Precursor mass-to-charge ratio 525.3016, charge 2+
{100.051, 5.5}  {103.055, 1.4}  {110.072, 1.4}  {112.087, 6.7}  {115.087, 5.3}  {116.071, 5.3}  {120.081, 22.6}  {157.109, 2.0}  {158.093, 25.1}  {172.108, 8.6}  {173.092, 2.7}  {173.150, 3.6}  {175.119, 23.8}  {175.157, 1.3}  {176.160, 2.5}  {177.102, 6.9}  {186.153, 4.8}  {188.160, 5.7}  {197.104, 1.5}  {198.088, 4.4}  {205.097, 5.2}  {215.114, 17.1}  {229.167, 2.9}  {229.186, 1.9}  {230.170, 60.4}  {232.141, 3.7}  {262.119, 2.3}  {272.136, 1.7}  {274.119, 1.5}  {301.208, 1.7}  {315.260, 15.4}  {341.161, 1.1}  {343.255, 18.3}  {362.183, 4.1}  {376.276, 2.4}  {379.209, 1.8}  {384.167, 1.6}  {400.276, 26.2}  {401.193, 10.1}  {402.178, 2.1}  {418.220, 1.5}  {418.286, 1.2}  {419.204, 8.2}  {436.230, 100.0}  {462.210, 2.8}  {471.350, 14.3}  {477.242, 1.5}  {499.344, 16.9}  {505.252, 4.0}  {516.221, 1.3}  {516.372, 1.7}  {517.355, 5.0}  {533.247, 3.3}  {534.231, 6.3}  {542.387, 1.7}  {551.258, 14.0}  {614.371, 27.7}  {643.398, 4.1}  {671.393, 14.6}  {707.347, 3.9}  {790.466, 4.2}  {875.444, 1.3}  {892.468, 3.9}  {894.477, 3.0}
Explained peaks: y(1) 175.119; y(2) 232.141; y(3) 379.209; y(4) 436.230; y(5) 551.258; y(7) 707.347; b(1) 343.255; b(2) 400.276; b(3) 499.344; b(4) 614.371; b(5) 671.393; y(1)-H2O 157.109; y(1)-NH3 158.093; y(2)-NH3 215.114; y(3)-NH3 362.183; y(4)-H2O 418.220; y(4)-NH3 419.204; y(5)-NH3 534.231; a(1) 315.260; a(3) 471.350; a(5) 643.398; internal GF-CO 177.102; internal GF 205.097; internal GFG 262.119; immonium R-NH3 112.087; immonium F 120.081; cleaved tag 230.170
Assignment: (+229.16)-LGVN(+0.98)GFGR
How sure: confident
Not ruled out: none
Error: +1.7 ppm | Explained intensity: 80% | Cleavages seen: 7 of 7 | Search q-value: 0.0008 | Protein match: Glyceraldehyde 3-phosphate dehydrogenase NAD(P) binding domain-containing protein (EMIHUDRAFT_421124, R1F431) | Taxon: Emiliania huxleyi | Residues the ladder does not order: none

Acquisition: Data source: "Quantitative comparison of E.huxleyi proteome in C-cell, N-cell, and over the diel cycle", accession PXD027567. Species of origin: Emiliania huxleyi. Cells sonicated in SDS buffer, FASP/on-filter tryptic digest, TMT labelling, C18 desalting; nanoLC (EASY-nLC 1000, C18, 4 h gradient) on Q Exactive HF. Proteolytic enzyme: trypsin. Measured on Q Exactive HF (HCD).